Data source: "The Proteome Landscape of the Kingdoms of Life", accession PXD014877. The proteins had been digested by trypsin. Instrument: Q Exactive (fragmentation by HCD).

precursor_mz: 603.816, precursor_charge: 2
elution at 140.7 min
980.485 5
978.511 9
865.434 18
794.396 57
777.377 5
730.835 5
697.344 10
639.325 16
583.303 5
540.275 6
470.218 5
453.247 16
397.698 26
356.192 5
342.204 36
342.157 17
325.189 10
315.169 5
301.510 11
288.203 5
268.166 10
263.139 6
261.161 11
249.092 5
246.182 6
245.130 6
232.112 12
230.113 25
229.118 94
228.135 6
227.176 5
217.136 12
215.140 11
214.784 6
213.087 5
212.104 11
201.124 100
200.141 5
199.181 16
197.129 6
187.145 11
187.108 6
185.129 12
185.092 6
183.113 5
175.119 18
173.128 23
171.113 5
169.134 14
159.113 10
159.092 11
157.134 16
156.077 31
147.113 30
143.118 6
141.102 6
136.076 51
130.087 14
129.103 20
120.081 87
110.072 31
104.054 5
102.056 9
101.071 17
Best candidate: DILAPNLQWH
Reliability: high, 99%
Modified residues: none | Monoisotopic mass: 1205.6193 Da | Explained intensity: 55% | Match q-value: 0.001 | Peptide ends: one end was not made by the enzyme | Stretches of unproven order: D1-I2
What each peak is: 201.124 [a2], 229.118 [b2], 794.396 [y6], 342.204 [b3], 110.072 [Imm-H], 156.077 [y1], 397.698 [y6++], 865.434 [y7], 342.157 [y2], 101.071 [Imm-Q], 199.181 [int. IL-CO], 453.247 [int. PNLQ], 157.134 [int. LA-CO], 639.325 [int. PNLQW], 185.129 [int. LA], 159.092 [Imm-W], 212.104 [int. PN], 325.189 [int. PNL], 697.344 [y5], 978.511 [y8], 228.135 [int. NL], 227.176 [int. IL], 470.218 [y3], 777.377 [y6-NH3], 356.192 [int. NLQ], 583.303 [y4], 200.141 [int. NL-CO]